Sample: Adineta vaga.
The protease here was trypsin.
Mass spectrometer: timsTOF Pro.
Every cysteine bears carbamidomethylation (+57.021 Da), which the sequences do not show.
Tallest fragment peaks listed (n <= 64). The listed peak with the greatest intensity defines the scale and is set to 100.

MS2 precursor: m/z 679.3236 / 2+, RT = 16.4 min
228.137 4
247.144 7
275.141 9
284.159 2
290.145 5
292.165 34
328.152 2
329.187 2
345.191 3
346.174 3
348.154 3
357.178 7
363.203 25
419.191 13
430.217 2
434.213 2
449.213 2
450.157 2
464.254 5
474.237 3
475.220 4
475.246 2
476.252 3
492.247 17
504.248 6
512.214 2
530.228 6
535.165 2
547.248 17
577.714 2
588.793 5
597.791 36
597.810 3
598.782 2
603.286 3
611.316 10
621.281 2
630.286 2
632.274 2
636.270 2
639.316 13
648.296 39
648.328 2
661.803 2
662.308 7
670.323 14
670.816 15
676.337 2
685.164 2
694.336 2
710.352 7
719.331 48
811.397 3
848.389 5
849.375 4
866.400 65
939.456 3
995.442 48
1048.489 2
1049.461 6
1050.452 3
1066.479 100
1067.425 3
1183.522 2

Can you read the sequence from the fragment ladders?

Charge 2+ and m/z 679.3236 put the neutral mass of the precursor at 1356.633 Da.

In the y series, reading runs from the C-terminus and begins at water plus a proton (19.018):
y2 290.145: +271.127 = possibly D + R
y3 419.191: +129.046 = E
y4 547.248: +128.057 = Q
y5 648.296: +101.048 = T
y6 719.331: +71.035 = A
y7 866.400: +147.069 = F
y8 995.442: +129.042 = E
y9 1066.479: +71.037 = A
Whole peptide (MH+) minus the last y ion: 291.16 = possibly K + Y

With a proton (1.007) as the starting point, the b ladder from the N-terminus reads:
b2 292.165: +291.158 = possibly K + Y
b3 363.203: +71.038 = A
b4 492.247: +129.044 = E
b5 639.316: +147.069 = F
b6 710.352: +71.036 = A
b7 811.397: +101.045 = T
b8 939.456: +128.059 = Q
b10 1183.522: +244.066 = possibly D + E
From the final b ion to the whole peptide (MH+ minus water): 156.11 = R

Between the cleavages of b 1183.522 and y 290.145, by the precursor mass: 115.02 = D

Combined: [291.158 Da]AEFATQEDR. These steps give only the mass of each gap.

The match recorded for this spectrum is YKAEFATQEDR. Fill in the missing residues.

YK accounts for the 291.158 gap (calc. 291.158).
Total: 1356.631 Da calculated, 1356.633 Da from the precursor.

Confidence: 99%
Labelled peaks:
ion	m/z
y9	1066.479
y7	866.400
y8	995.442
y6	719.331
y5	648.296
y10^2	597.791
b2	292.165
b3	363.203
y4	547.248
b4	492.247
parent-NH3^2	670.816
parent-H2O^2	670.323
b5	639.316
y3	419.191
a5	611.316
b2-NH3	275.141
b6	710.352
y9-NH3	1049.461
y4-NH3	530.228
y10-H2O^2	588.793
y2	290.145
y7-H2O	848.389
y7-NH3	849.375
b4-NH3	475.220
b3-NH3	346.174
b8	939.456
b7	811.397
int. AEF	348.154
int. KAEF	476.252
b4-H2O	474.237
b3-H2O	345.191
y5-H2O	630.286
b10	1183.522